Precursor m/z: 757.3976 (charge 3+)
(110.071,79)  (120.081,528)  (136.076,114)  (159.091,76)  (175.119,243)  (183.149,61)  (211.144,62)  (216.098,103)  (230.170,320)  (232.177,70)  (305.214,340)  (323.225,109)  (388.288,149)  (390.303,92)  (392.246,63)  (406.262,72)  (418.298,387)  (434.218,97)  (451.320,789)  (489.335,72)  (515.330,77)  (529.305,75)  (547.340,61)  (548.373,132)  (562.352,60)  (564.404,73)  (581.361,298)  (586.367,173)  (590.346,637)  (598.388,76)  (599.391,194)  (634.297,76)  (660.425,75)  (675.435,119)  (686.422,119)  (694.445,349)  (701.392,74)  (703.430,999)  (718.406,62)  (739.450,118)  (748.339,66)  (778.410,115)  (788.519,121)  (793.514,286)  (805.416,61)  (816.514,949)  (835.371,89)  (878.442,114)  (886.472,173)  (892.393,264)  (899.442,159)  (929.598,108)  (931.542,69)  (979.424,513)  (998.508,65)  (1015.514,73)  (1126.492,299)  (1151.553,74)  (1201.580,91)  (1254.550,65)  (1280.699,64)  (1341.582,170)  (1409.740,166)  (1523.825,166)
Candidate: [TMTpro]-LGDLLISQFSGSNAEQMR
Confidence in the match: 99%
Could also be: none found
Chemical formula: C91[13C]7H161N25[15N]2O32S; Monoisotopic mass: 2269.1697 Da; Cleavages seen: 14 of 17; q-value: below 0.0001; Precursor neutral mass: 2269.171 Da; Residues whose order the peaks leave open: G2-D3, A14-E15, Q16-M17
Marked peaks:
(110.071,79) [n/a]  (120.081,528) [immonium F]  (136.076,114) [n/a]  (159.091,76) [n/a]  (175.119,243) [y1]  (183.149,61) [n/a]  (211.144,62) [n/a]  (216.098,103) [int. SQ]  (230.170,320) [n/a]  (232.177,70) [n/a]  (305.214,340) [intact tag]  (323.225,109) [n/a]  (388.288,149) [n/a]  (390.303,92) [a1]  (392.246,63) [n/a]  (406.262,72) [n/a]  (418.298,387) [b1]  (434.218,97) [y3]  (451.320,789) [n/a]  (489.335,72) [n/a]  (515.330,77) [n/a]  (529.305,75) [n/a]  (547.340,61) [n/a]  (548.373,132) [n/a]  (562.352,60) [a3]  (564.404,73) [n/a]  (581.361,298) [n/a]  (586.367,173) [n/a]  (590.346,637) [b3]  (598.388,76) [n/a]  (599.391,194) [n/a]  (634.297,76) [y5]  (660.425,75) [n/a]  (675.435,119) [a4]  (686.422,119) [n/a]  (694.445,349) [n/a]  (701.392,74) [n/a]  (703.430,999) [b4]  (718.406,62) [n/a]  (739.450,118) [n/a]  (748.339,66) [y6]  (778.410,115) [n/a]  (788.519,121) [a5]  (793.514,286) [n/a]  (805.416,61) [n/a]  (816.514,949) [b5]  (835.371,89) [y7]  (878.442,114) [n/a]  (886.472,173) [n/a]  (892.393,264) [y8]  (899.442,159) [n/a]  (929.598,108) [b6]  (931.542,69) [n/a]  (979.424,513) [y9]  (998.508,65) [n/a]  (1015.514,73) [n/a]  (1126.492,299) [y10]  (1151.553,74) [n/a]  (1201.580,91) [n/a]  (1254.550,65) [y11]  (1280.699,64) [n/a]  (1341.582,170) [y12]  (1409.740,166) [n/a]  (1523.825,166) [n/a]

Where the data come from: The sample was prepared from Mus musculus. Sample conditions: material: chondrocytes; extract: total protein (unenriched); fraction: 05. Protease used: trypsin. MS instrument: Orbitrap Fusion Lumos.